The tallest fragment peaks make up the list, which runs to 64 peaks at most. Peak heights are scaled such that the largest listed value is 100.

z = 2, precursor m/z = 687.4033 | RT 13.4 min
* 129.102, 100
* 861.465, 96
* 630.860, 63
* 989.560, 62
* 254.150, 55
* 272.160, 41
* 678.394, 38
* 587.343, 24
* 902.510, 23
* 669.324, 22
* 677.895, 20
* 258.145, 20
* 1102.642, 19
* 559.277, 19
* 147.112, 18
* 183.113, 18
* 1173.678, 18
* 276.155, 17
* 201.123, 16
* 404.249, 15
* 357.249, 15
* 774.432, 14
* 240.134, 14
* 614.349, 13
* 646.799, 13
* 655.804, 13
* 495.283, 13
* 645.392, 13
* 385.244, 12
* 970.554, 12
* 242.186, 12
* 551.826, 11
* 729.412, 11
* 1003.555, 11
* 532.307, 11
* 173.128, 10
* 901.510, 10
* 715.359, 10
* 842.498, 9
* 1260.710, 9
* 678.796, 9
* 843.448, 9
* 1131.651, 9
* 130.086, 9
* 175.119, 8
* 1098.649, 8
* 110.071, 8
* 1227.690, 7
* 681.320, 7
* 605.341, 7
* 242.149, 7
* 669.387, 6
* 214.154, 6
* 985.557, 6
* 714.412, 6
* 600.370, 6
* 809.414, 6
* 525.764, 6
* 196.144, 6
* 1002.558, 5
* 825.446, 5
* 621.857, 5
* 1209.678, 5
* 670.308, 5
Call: ISALKSEIQKEK
ID confidence: very strong
PTMs: none
Molecular formula: C60H108N16O20
Calculated mass: 1372.7926 Da
Mass error: -0.4 ppm
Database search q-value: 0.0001
Species: Homo sapiens
Stretches of unproven order: none
Peak labels: 129.102 is y1-H2O+, 130.086 is y1-NH3+, 147.112 is y1+, 173.128 is a2+, 183.113 is b2-H2O+, 201.123 is b2+, 214.154 is int(IQ-CO), 242.149 is int(IQ), 242.186 is int(LK), 254.150 is b3-H2O+, 258.145 is y2-H2O+, 272.160 is b3+, 276.155 is y2+, 357.249 is a4+, 385.244 is b4+, 404.249 is y3+, 495.283 is y8++, 532.307 is y4+, 551.826 is y9++, 587.343 is y10++, 600.370 is b6+, 605.341 is b11-H2O++, 614.349 is b11++, 621.857 is y11-H2O++, 630.860 is y11++, 645.392 is y5+, 678.394 is prec-H2O++, 729.412 is b7+, 774.432 is y6+, 842.498 is b8+, 843.448 is y7-H2O+, 861.465 is y7+, 970.554 is b9+, 989.560 is y8+, 1098.649 is b10+, 1102.642 is y9+, 1173.678 is y10+, 1209.678 is b11-H2O+, 1227.690 is b11+, 1260.710 is y11+

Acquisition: Taxonomy: Homo sapiens. Sample details: material: right atrium biopsy; clinical group: mitral valve regurgitation; fraction: 9. The sample was digested using trypsin. Instrument used: Q Exactive. Fragmentation used: HCD.